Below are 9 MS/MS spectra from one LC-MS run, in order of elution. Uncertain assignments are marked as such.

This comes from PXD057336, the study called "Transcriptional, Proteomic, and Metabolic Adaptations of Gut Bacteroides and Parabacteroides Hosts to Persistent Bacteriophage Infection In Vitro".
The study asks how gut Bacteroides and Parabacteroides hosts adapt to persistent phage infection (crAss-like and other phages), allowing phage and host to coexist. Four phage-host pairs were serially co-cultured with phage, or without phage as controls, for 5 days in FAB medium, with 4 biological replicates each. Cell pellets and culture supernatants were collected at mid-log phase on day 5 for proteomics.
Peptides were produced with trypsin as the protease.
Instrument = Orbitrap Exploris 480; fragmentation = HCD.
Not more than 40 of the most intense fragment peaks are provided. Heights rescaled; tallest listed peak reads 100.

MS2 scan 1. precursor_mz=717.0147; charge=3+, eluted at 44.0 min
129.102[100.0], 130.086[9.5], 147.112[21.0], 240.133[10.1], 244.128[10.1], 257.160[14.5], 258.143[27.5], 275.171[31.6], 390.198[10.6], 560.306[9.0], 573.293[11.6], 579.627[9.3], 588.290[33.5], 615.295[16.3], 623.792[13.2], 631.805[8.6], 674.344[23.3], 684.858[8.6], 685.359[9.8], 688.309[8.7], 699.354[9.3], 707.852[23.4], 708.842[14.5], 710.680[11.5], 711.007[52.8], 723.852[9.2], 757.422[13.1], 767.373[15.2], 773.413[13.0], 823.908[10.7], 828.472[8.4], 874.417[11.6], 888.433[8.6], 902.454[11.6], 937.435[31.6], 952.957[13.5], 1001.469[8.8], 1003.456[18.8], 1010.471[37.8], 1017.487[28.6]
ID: KDEEISTAEKDEVNGLDQK with an M+1 precursor (almost certain)
PTMs: none
Elemental formula: C88H146N24O38
Calculated mass: 2147.0230 Da
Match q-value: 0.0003
Stretches of unproven order: T7-A8, G15-L16
Labelled peaks: 129.102 y1-H2O, 711.007 parent-NH3³⁺, 1010.471 y18²⁺, 937.435 b17²⁺, 275.171 y2, 1017.487 y9, 258.143 y2-NH3, 674.344 y6, 147.112 y1, 1003.456 b9, 615.295 b5, 767.373 y14²⁺, 257.160 y2-H2O, 952.957 y17²⁺, 623.792 b11²⁺, 773.413 y7, 573.293 y10²⁺, 874.417 b8, 902.454 y8, 710.680 parent-H2O³⁺, 823.908 y15²⁺, 390.198 y3, 244.128 b2, 130.086 y1-NH3, 723.852 y13²⁺, 560.306 y5, 1001.469 b18²⁺, 688.309 b12²⁺, 888.433 y16²⁺

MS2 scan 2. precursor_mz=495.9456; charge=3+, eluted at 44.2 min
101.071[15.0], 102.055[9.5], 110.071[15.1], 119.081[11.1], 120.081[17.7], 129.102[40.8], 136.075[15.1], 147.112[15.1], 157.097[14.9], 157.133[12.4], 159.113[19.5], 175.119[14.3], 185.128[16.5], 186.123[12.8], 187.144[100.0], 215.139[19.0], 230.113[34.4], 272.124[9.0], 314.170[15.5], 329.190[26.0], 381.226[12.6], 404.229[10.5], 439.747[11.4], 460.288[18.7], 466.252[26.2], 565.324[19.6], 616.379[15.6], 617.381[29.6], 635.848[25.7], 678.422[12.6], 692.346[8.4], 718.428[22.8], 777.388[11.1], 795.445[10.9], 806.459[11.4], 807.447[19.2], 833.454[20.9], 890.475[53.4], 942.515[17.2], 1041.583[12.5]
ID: TITQVFNATKPHK with an M+1 precursor (almost certain)
PTMs: none
Elemental formula: C67H109N19O19
Calculated mass: 1483.8147 Da
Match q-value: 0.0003
Stretches of unproven order: T1-I2, T3-Q4, N7-K10, P11-H12
Labelled peaks: 187.144 a2, 129.102 y1-H2O, 635.848 y11²⁺, 215.139 b2, 120.081 immonium F, 942.515 y8, 147.112 y1, 110.071 immonium H, 101.071 immonium Q, 381.226 y3, 1041.583 y9, 795.445 y7

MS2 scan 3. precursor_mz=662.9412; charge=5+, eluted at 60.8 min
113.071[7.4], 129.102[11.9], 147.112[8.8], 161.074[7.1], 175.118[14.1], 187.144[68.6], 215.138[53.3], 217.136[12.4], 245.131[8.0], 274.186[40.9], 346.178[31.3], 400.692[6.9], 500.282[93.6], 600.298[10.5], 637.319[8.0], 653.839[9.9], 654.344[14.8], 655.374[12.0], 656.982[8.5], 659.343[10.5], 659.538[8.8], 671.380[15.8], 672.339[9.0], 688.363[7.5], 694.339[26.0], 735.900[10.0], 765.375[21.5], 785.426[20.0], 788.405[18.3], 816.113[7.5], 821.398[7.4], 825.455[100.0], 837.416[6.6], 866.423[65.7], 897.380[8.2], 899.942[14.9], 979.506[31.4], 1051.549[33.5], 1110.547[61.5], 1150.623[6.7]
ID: SDKKEEM(ox)PPC(cam)KPPTVVETRPSVLDADIVR with an M+1 precursor (more likely than not)
Labelled peaks: 274.186 y2, 785.426 y14²⁺, 671.380 y12²⁺, 175.118 y1, 655.374 y18³⁺, 659.343 parent-NH3⁵⁺, 735.900 y13²⁺, 659.538 parent-NH3⁵⁺ M+1, 656.982 b17³⁺, 816.113 y22³⁺, 688.363 y6, 821.398 b14²⁺

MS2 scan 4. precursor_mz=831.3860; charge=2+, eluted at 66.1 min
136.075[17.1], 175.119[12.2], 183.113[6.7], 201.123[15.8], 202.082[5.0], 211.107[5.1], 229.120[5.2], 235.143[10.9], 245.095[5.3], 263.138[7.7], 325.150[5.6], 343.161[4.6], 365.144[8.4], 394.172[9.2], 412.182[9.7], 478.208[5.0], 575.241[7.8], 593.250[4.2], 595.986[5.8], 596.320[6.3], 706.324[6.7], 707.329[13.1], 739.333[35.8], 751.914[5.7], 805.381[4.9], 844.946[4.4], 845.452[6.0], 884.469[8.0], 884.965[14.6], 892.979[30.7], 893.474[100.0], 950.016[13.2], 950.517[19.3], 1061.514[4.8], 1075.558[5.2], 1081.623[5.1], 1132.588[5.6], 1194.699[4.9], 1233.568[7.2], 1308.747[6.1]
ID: ALPM(ox)GN(deam)GTVQDAVTDR (about even)
Labelled peaks: 739.333 y14²⁺, 707.329 y14-CH4SO²⁺, 175.119 y1, 1233.568 y12, 1061.514 y10

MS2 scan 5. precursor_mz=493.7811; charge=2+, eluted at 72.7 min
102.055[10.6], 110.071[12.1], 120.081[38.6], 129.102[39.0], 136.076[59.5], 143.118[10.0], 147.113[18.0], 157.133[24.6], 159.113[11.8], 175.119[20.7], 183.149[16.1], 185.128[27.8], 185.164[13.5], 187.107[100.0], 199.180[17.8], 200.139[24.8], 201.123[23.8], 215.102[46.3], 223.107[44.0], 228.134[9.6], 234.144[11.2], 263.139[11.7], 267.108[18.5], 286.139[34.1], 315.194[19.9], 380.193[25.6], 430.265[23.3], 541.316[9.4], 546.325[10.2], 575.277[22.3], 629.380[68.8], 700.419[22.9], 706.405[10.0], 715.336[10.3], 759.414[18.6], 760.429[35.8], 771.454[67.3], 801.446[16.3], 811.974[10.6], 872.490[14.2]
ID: DVAAPMLIR with an M+1 precursor (almost certain)
PTMs: none
Elemental formula: C43H76N12O12S
Calculated mass: 984.5426 Da
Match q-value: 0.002
Protein's organism: Bacteroides intestinalis
Stretches of unproven order: D1-V2, P5-I8
Labelled peaks: 187.107 a2, 629.380 y5, 771.454 y7, 215.102 b2, 286.139 b3, 700.419 y6, 175.119 y1, 315.194 y5²⁺

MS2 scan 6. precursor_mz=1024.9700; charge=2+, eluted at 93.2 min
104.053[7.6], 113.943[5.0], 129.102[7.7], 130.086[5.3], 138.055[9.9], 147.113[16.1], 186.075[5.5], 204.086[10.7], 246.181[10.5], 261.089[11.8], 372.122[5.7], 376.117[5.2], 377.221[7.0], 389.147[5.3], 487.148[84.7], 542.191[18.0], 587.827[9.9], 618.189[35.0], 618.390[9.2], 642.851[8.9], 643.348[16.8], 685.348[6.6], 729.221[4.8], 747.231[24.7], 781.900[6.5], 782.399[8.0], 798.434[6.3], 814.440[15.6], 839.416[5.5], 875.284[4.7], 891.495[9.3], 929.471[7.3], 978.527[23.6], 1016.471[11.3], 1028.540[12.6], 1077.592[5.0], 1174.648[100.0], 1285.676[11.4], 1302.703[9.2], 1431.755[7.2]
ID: C(pyrocam)LDDMEQPVSSADKLMVK (more likely than not)
Labelled peaks: 1174.648 y11, 487.148 b4, 618.189 b5, 747.231 b6, 978.527 y9, 643.348 y12-NH3²⁺, 147.113 y1, 261.089 int. ME, 1285.676 y12-NH3, 246.181 y2, 587.827 y11²⁺, 891.495 y8, 1302.703 y12, 642.851 y12-H2O²⁺, 782.399 y14²⁺ M+1, 129.102 y1-H2O, 104.053 immonium M, 1431.755 y13, 377.221 y3, 781.900 y14²⁺, 372.122 b3, 839.416 y15²⁺, 130.086 y1-NH3, 389.147 int. MEQ, 376.117 int. DME, 1077.592 y10, 729.221 b6-H2O, 875.284 b7

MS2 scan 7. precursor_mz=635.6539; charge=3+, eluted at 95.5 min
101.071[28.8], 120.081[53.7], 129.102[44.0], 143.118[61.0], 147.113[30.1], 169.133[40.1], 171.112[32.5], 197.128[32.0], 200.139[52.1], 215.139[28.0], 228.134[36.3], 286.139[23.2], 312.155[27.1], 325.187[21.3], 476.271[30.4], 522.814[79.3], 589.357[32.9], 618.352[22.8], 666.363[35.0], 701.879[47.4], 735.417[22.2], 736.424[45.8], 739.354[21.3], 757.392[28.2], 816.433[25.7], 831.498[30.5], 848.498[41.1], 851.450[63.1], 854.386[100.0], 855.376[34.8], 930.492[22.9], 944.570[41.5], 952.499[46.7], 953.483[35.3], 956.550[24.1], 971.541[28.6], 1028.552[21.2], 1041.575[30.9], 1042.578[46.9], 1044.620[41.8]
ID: EGEVKDVD(-h2o)VTDFIESLK (less likely); EGEVKD(-h2o)VDVTDFIESLK (less likely); EGE(-h2o)VKDVDVTDFIESLK (less likely); E(-h2o)GEVKDVDVTDFIESLK (less likely)
The peaks do not settle the modification site.
Labelled peaks, taking the likeliest candidate: 854.386 b8, 851.450 y7, 120.081 immonium F, 952.499 y8, 736.424 y6, 129.102 y1-H2O, 589.357 y5, 476.271 y4, 147.113 y1, 286.139 int. GEV

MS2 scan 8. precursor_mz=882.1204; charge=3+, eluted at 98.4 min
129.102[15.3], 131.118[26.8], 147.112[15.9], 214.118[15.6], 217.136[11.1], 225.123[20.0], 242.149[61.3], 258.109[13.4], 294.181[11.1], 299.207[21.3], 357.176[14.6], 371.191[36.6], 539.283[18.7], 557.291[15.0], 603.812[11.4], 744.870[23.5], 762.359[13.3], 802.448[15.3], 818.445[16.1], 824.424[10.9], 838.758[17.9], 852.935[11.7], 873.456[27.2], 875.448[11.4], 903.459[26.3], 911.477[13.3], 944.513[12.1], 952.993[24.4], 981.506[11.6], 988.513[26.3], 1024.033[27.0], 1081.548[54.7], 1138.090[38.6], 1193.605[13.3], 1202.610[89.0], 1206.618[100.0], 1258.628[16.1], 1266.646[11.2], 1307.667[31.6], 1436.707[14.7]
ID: QVIQSYLEERAKSDPLFATSYAK (less likely)
Labelled peaks: 539.283 b5-NH3, 147.112 y1, 129.102 y1-H2O, 824.424 b14²⁺

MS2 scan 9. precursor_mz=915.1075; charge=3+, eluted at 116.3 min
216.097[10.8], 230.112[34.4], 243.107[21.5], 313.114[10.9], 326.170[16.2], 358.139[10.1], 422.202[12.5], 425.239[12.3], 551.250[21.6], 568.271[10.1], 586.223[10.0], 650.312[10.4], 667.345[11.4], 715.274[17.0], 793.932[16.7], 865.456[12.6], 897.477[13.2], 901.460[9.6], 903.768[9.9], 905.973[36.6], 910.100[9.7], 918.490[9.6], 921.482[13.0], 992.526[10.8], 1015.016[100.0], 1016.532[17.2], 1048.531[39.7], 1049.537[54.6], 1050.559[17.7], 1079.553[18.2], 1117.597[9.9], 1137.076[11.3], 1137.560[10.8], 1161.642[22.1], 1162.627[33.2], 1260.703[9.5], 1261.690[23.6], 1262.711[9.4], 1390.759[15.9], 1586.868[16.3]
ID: C(pyrocam)ITNNEPMATLFHVVDKENC(cam)VIR (less likely)
Labelled peaks: 1015.016 y17²⁺, 1079.553 y18²⁺, 715.274 b6, 865.456 y14²⁺, 358.139 b3, 586.223 b5, 918.490 y7, 901.460 y7-NH3